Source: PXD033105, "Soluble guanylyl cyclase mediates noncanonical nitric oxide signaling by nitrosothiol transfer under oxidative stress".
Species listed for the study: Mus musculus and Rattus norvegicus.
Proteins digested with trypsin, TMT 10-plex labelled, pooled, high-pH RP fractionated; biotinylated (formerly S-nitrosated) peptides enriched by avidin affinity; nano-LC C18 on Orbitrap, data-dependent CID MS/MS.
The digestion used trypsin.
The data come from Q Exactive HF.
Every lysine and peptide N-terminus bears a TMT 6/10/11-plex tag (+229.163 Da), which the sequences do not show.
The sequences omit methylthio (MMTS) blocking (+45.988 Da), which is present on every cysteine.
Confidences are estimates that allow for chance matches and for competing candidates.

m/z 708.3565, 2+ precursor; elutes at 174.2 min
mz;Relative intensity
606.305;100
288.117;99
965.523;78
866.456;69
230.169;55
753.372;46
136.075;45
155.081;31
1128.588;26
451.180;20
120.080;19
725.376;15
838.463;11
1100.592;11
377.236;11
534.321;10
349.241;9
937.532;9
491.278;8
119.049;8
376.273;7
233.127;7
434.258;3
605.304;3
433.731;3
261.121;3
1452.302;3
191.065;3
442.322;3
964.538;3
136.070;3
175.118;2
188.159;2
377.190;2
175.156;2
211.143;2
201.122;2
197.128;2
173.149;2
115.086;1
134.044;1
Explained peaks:
  120.080 immonium F
  134.044 y1
  136.075 immonium Y
  155.081 int(PG)
  191.065 y2
  230.169 tag ion
  233.127 int(YP-CO)
  261.121 int(YP)
  288.117 y3
  349.241 a1
  377.236 b1
  434.258 b2
  451.180 y4
  491.278 b3
  606.305 b4
  725.376 a5
  753.372 b5
  838.463 a6
  866.456 b6
  937.532 a7
  965.523 b7
  1100.592 a8
  1128.588 b8
Top hit: FGGDFLVYPGD 90%
Monoisotopic mass: 1414.6972 Da
Termini: one end was not made by the enzyme
Residues the ladder does not order: none